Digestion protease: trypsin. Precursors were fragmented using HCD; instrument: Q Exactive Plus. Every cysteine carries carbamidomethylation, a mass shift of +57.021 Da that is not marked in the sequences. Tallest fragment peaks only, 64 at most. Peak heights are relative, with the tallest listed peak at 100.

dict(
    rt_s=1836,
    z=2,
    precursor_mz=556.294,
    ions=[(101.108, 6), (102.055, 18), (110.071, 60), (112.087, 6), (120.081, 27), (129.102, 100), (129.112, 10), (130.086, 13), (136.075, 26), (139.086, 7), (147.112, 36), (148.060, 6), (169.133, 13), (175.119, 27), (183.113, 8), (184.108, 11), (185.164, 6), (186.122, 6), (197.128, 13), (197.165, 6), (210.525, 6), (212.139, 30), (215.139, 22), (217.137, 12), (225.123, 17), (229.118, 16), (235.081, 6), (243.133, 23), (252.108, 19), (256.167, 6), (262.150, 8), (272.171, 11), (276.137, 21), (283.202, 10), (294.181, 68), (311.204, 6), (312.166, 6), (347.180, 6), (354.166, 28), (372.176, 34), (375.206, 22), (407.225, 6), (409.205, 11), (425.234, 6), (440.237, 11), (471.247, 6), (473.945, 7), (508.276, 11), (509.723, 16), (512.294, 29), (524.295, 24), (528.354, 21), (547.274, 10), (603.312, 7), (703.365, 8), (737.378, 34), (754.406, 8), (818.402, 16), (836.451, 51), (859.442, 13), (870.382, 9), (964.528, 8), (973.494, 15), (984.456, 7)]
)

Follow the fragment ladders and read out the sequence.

Precursor m/z = 556.294, charge = 2+, neutral mass = 1110.573 Da.

Series: y; read from: C-terminus; start: water plus a proton (19.018):
y1 147.112: +128.094 = K
y2 294.181: +147.069 = F
y3 409.205: +115.024 = D
y4 508.276: +99.071 = V
y6 737.378: +229.102 = a gap (could be Q + T, in either order)
y7 836.451: +99.073 = V
y8 964.528: +128.077 = K
Mass difference, last y ion to MH+: 147.05 = M(+15.99)

The b ions, taken from the N-terminus, build up from a proton (1.007):
b2 276.137: +275.130 = a gap (could be F + Q, or K + M(+15.99), in either order)
b3 375.206: +99.069 = V
b ion 818.402: +443.196 = a gap of unknown composition
End of the b ladder to MH+ - H2O: 275.17 = a gap (could be F + K, in either order)

Partial sequence: M(ox)KV{229.102}VDFK.

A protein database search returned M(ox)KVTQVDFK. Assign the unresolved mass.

229.102 Da is TQ, whose residues add up to 229.106.
The peptide's calculated mass is 1110.574 Da.

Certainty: secure
Peak assignments:
147.112,y1 +K
294.181,y2 +F
409.205,y3 +D
508.276,y4 +V
737.378,y6 +TQ
836.451,y7 +V
964.528,y8 +K
276.137,b2 +M(ox)K
375.206,b3 +V
818.402,b7
129.102,y1-H2O
130.086,y1-NH3
212.139,b2-CH4SO
754.406,b7-CH4SO
524.295,precursor-CH4SO 2+
101.108,imm K
120.081,imm F